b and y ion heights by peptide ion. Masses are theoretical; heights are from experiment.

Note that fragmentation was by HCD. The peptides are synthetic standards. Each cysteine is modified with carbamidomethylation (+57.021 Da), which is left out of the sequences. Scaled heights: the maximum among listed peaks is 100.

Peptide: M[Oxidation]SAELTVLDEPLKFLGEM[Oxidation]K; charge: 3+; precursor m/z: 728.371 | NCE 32
147.113:12 = y1
235.075:100 = b2
294.148:29 = y2
306.112:39 = b3
423.191:2 = y3
434.733:3 = y7(2+)
435.154:29 = b4
480.212:27 = y4
491.276:1 = y8(2+)
539.802:25 = y9(2+)
548.238:6 = b5
593.296:19 = y5
604.323:15 = y10(2+)
649.286:3 = b6
661.837:13 = y11(2+)
718.379:40 = y12(2+)
722.374:5 = b13(2+)
740.365:29 = y6
748.355:3 = b7
767.913:32 = y13(2+)
818.437:56 = y14(2+)
861.439:2 = b8
868.460:16 = y7
874.979:38 = y15(2+)
939.500:20 = y16(2+)
975.019:17 = y17(2+)
981.544:6 = y8
1018.535:7 = y18(2+)
1078.597:45 = y9
1207.639:16 = y10
1322.666:27 = y11
1435.750:21 = y12
1534.819:5 = y13
1635.866:3 = y14

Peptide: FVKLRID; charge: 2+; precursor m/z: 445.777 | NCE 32
247.144:5 = b2
322.708:18 = y5(2+)
372.242:9 = y6(2+)
403.230:6 = y3
516.314:37 = y4
644.409:100 = y5
743.477:18 = y6

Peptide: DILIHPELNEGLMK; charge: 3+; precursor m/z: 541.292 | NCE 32
147.113:10 = y1
229.118:31 = b2
278.153:12 = y2
342.202:5 = b3
448.259:10 = y4
515.766:24 = y9(2+)
577.301:5 = y5
584.295:79 = y10(2+)
640.837:7 = y11(2+)
691.344:7 = y6
697.379:71 = y12(2+)
804.428:7 = y7
933.471:5 = y8
1030.524:100 = y9
1167.583:5 = y10

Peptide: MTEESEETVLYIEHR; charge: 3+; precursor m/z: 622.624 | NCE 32
156.593:1 = y2(2+)
175.119:18 = y1
233.095:23 = b2
277.656:3 = y4(2+)
312.178:39 = y2
359.188:8 = y5(2+)
362.138:4 = b3
415.730:7 = y6(2+)
441.220:35 = y3
465.264:3 = y7(2+)
491.181:4 = b4
515.788:4 = y8(2+)
554.305:51 = y4
578.213:2 = b5
580.309:5 = y9(2+)
644.830:4 = y10(2+)
688.346:14 = y11(2+)
707.255:2 = b6
717.368:100 = y5
752.868:11 = y12(2+)
817.389:12 = y13(2+)
830.452:86 = y6
836.298:2 = b7
867.913:11 = y14(2+)
929.520:27 = y7
937.346:3 = b8
1030.568:26 = y8
1159.611:16 = y9
1288.653:5 = y10
1375.685:8 = y11
1504.728:2 = y12

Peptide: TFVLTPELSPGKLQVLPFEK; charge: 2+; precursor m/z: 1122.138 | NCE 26
249.123:33 = b2
348.192:60 = b3
461.276:33 = b4
520.277:100 = y4
562.324:33 = b5
633.361:27 = y5
841.480:87 = y15(2+)
892.004:33 = y16(2+)
901.503:7 = b8
948.546:27 = y17(2+)
988.535:7 = b9
1255.741:40 = y11
1342.773:33 = y12
1455.857:7 = y13
1681.952:100 = y15
1723.999:27 = b16
1783.000:13 = y16

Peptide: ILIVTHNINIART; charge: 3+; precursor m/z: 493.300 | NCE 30
120.066:7 = y1
227.175:50 = b2
276.167:3 = y2
340.259:2 = b3
347.204:9 = y3
460.288:6 = y4
469.762:45 = y8(2+)
520.286:58 = y9(2+)
569.820:43 = y10(2+)
574.331:20 = y5
626.362:100 = y11(2+)
682.904:36 = y12(2+)
687.415:15 = y6
791.477:2 = b7
801.458:40 = y7
938.517:13 = y8
1039.564:17 = y9
1138.633:4 = y10

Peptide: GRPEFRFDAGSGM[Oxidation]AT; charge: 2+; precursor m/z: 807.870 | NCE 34
120.066:6 = y1
191.103:7 = y2
214.130:43 = b2
338.138:2 = y3
440.225:21 = b4
445.735:3 = b7(2+)
503.249:100 = b8(2+)
538.767:4 = b9(2+)
567.278:5 = b10(2+)
587.294:4 = b5
610.250:2 = y7
610.794:3 = b11(2+)
639.305:11 = b12(2+)
712.822:4 = b13(2+)
743.395:3 = b6
748.341:3 = b14(2+)
890.463:1 = b7
1005.490:5 = b8
1175.515:3 = y11
1401.610:5 = y13

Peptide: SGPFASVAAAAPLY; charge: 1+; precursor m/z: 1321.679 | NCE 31
242.114:11 = b3
295.165:5 = y2
389.182:25 = b4
392.218:60 = y3
460.219:100 = b5
463.255:14 = y4
547.251:30 = b6
646.320:25 = b7
717.357:41 = b8
788.394:54 = b9
859.431:71 = b10
930.468:20 = b11

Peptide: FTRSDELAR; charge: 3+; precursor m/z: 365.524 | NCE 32
175.119:33 = y1
246.156:32 = y2
249.123:1 = b2
304.145:1 = b5(2+)
359.240:24 = y3
405.224:2 = b3
423.725:17 = y7(2+)
474.249:100 = y8(2+)
488.283:16 = y4
603.310:4 = y5
607.283:16 = b5
690.342:16 = y6
736.326:6 = b6

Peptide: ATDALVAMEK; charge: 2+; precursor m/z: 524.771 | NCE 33
147.113:85 = y1
173.092:59 = b2
276.155:25 = y2
288.119:35 = b3
359.156:17 = b4
407.196:37 = y3
478.233:76 = y4
577.301:75 = y5
690.385:72 = y6
761.423:51 = y7
876.450:100 = y8

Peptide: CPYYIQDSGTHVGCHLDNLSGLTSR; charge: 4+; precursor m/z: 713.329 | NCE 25
175.119:8 = y1
258.091:17 = b2
421.154:25 = b3
533.304:25 = y5
584.217:8 = b4
592.580:8 = b15(3+)
620.336:75 = y6
630.275:17 = b16(3+)
637.643:100 = y18(3+)
661.777:8 = b11(2+)
668.617:25 = b17(3+)
675.985:17 = y19(3+)
697.301:17 = b5
706.632:42 = b18(3+)
715.346:25 = y13(2+)
718.671:33 = y20(3+)
733.420:17 = y7
744.326:33 = b19(3+)
756.366:67 = y21(3+)
764.880:17 = y14(2+)
810.720:50 = y22(3+)
847.463:17 = y8
865.075:42 = y23(3+)
888.367:17 = b15(2+)
897.426:8 = y24(3+)
940.387:25 = b7
962.490:33 = y9
1013.474:8 = y19(2+)

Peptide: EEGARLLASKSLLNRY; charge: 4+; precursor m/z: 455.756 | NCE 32
182.081:8 = y1
259.092:4 = b2
283.158:1 = y4(2+)
338.182:7 = y2
339.700:1 = y5(2+)
383.216:2 = y6(2+)
447.264:28 = y7(2+)
452.225:43 = y3
478.624:9 = y12(3+)
490.780:26 = y8(2+)
502.303:10 = y13(3+)
521.311:100 = y14(3+)
526.298:62 = y9(2+)
564.325:11 = y15(3+)
565.309:59 = y4
582.840:18 = y10(2+)
678.393:31 = y5
765.425:78 = y6
893.520:5 = y7
980.552:3 = y8
1051.589:1 = y9

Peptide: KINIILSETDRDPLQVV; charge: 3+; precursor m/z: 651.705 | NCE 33
118.086:59 = y1
217.155:86 = y2
242.186:10 = b2
291.702:3 = b5(2+)
345.213:4 = y3
356.229:8 = b3
469.313:21 = b4
582.397:28 = b5
642.370:3 = b11(2+)
695.481:17 = b6
699.883:79 = b12(2+)
748.409:57 = b13(2+)
804.951:100 = b14(2+)
868.981:79 = b15(2+)
918.515:8 = b16(2+)

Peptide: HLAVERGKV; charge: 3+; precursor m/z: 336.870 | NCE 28
118.086:26 = y1
230.156:3 = y4(2+)
251.150:100 = b2
294.677:2 = y5(2+)
303.203:4 = y3
322.187:36 = b3
344.211:9 = y6(2+)
353.703:11 = b6(2+)
379.730:24 = y7(2+)
382.214:18 = b7(2+)
421.256:10 = b4
436.272:13 = y8(2+)
446.262:20 = b8(2+)
459.304:7 = y4
588.346:49 = y5
687.415:47 = y6
758.452:42 = y7